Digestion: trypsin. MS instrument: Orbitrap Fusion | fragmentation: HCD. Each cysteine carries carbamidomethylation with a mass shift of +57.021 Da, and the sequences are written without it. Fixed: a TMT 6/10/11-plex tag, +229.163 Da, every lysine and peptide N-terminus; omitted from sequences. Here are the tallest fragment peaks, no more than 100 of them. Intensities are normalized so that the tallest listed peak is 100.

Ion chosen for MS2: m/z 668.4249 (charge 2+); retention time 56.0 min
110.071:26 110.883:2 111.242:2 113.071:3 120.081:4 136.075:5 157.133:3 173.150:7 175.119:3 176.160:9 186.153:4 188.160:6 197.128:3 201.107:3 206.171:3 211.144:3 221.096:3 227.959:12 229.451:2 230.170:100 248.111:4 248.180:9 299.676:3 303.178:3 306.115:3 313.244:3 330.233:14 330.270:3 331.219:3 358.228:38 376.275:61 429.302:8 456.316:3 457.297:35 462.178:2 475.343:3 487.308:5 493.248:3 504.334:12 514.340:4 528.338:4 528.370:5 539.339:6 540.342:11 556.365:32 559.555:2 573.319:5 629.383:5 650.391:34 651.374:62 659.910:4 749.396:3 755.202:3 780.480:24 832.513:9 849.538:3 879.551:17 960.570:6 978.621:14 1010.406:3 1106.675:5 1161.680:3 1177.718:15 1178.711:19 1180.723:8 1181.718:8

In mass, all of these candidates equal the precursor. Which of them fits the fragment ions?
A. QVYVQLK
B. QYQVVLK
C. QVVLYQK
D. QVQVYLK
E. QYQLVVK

Which one? C, QVVLYQK.

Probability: 0.95
Assignments:
- Y immonium, 136.075
- tag ion, 230.170
- a1, 330.233
- b1, 358.228
- y1, 376.275
- a2, 429.302
- b2, 457.297
- y2-NH3, 487.308
- y2, 504.334
- a3, 528.370
- b3-NH3, 539.339
- b3, 556.365
- precursor-NH3(2+), 659.910
- y4, 780.480
- b5, 832.513
- y5, 879.551
- b6, 960.570
- y6, 978.621